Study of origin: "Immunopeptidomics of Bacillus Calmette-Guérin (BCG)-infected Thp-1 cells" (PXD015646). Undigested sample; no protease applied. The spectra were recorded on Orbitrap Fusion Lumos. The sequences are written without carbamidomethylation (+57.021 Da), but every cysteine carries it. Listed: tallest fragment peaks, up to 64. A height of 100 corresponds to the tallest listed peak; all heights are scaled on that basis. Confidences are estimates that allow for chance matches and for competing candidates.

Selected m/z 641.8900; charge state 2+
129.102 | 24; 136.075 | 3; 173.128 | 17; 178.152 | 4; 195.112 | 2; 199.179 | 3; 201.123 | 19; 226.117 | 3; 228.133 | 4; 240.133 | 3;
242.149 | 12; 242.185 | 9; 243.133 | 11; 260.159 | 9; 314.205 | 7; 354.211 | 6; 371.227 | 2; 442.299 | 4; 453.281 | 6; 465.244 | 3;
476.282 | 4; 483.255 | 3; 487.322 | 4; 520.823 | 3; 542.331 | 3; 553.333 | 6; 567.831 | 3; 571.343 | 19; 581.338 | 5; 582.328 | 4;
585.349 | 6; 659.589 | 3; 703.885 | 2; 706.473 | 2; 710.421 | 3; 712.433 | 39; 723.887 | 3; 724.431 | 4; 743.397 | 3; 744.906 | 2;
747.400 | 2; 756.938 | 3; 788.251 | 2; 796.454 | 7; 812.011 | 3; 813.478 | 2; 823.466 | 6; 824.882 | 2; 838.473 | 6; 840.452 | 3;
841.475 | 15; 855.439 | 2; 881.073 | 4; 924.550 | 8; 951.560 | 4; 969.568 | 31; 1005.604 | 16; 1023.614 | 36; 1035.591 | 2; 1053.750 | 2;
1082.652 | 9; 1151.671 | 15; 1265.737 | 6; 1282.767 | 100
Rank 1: SLLKEPQKVQL [confident]
Molecular formula: C58H103N15O17
Monoisotopic mass: 1281.7656 Da
Mass error: -0.1 ppm
Explained intensity: 78%
Bond coverage: 8 of 10
From protein: Neurochondrin (NCDN, Q9UBB6)
Position in protein: 354-364
Precursor neutral mass: 1281.765 Da
Interpreted peaks:
173.128,a_2
201.123,b_2
226.117,internal PQ
228.133,internal VQ
242.149,y_2-H2O
242.185,internal LK
243.133,y_2-NH3
260.159,y_2
314.205,b_3
354.211,internal PQK
371.227,internal LKE
442.299,b_4
453.281,internal PQKV
476.282,y_8-H2O++
483.255,internal KEPQ
487.322,y_4
553.333,b_5-H2O
567.831,b_10-NH3++
571.343,b_5
581.338,internal PQKVQ
712.433,y_6
796.454,b_7
823.466,y_7-H2O
841.475,y_7
924.550,b_8
951.560,y_8-H2O
969.568,y_8
1005.604,b_9-H2O
1023.614,b_9
1082.652,y_9
1151.671,b_10
1282.767,precursor